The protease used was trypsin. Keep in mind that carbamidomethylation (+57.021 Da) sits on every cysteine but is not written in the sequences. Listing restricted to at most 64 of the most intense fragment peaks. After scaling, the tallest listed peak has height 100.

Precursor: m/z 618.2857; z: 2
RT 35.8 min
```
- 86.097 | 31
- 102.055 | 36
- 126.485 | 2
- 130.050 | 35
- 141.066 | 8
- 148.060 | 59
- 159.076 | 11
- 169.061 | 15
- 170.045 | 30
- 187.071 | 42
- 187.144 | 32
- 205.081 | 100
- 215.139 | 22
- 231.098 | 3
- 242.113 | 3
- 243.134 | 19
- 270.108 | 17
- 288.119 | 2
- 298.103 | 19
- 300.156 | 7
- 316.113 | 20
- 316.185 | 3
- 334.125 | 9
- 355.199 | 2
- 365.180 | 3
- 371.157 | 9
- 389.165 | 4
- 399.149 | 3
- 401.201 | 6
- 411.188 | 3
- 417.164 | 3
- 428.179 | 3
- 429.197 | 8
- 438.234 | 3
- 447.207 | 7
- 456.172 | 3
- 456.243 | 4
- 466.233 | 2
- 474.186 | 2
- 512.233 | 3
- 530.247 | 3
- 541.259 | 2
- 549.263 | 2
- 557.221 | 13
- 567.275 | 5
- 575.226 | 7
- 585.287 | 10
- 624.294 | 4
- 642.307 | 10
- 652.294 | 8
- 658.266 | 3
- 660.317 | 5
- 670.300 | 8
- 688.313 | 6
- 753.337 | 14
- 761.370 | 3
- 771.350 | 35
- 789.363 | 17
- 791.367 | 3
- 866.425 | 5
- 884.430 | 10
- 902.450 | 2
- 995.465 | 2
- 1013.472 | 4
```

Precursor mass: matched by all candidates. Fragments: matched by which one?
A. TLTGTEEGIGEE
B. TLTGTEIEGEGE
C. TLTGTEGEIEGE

Chosen: C (TLTGTEGEIEGE).

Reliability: very strong
Assignments: y2 at 205.08, y1 at 148.06, y2-H2O at 187.07, imm(E) at 102.06, b8-H2O at 771.35, y1-H2O at 130.05, a2 at 187.14, imm(L/I) at 86.10, b2 at 215.14, y3-H2O at 316.11, internal EI at 243.13, b8 at 789.36, internal GTE-H2O at 270.11, internal TG at 159.08, b9-H2O at 884.43, b6-H2O at 585.29, b7-H2O at 642.31, y3 at 334.13, y4-H2O at 429.20, internal TG-H2O at 141.07, y4 at 447.21, internal GEI at 300.16, b7 at 660.32, b5-H2O at 456.24, b10-H2O at 1013.47, internal TGTE at 389.17, a8 at 761.37, b3 at 316.19, internal TE at 231.10, internal TEGE at 417.16, internal GTE at 288.12, b9 at 902.45, b4-H2O at 355.20